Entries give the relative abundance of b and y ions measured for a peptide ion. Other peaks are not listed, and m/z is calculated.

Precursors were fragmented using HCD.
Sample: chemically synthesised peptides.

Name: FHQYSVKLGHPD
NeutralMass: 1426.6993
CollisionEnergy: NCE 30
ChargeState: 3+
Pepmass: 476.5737
231.10 <100> "y2"; 285.13 <57> "b2"; 333.68 <4> "y6(2+)"; 368.16 <3> "y3"; 413.19 <16> "b3"; 425.18 <10> "y4"; 508.26 <5> "y9(2+)"; 538.26 <23> "y5";
572.29 <10> "y10(2+)"; 576.26 <5> "b4"; 599.31 <15> "b10(2+)"; 640.82 <12> "y11(2+)"; 663.29 <7> "b5"; 666.36 <14> "y6"; 762.36 <4> "b6"
END

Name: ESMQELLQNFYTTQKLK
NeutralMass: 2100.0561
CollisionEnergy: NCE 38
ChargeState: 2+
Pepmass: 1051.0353
147.11 <42> "y1"; 217.08 <65> "b2"; 260.20 <68> "y2"; 348.12 <23> "b3"; 388.29 <84> "y3"; 476.18 <81> "b4"; 516.35 <61> "y4"; 605.22 <60> "b5";
617.40 <96> "y5"; 718.31 <21> "b6"; 718.45 <100> "y6"; 831.39 <7> "b7"; 881.51 <81> "y7"; 1028.58 <61> "y8"; 1142.62 <84> "y9"; 1270.68 <65> "y10";
1383.76 <56> "y11"; 1496.85 <25> "y12"; 1625.89 <7> "y13"
END

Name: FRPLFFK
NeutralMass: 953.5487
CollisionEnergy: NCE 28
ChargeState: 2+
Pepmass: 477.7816
147.11 <68> "y1"; 294.18 <45> "y2"; 304.18 <20> "b2"; 331.19 <6> "b5(2+)"; 404.25 <3> "y6(2+)"; 404.73 <3> "b6(2+)"; 441.25 <7> "y3"; 514.31 <23> "b4";
651.39 <28> "y5"; 661.38 <100> "b5"; 808.45 <65> "b6"
END

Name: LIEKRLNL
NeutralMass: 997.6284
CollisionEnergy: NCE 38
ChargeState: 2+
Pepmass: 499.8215
132.10 <4> "y1"; 227.18 <8> "b2"; 246.14 <1> "y2"; 322.22 <2> "y5(2+)"; 386.74 <8> "y6(2+)"; 443.28 <12> "y7(2+)"; 515.33 <8> "y4"; 640.41 <2> "b5";
643.42 <34> "y5"; 772.47 <100> "y6"; 885.55 <20> "y7"
END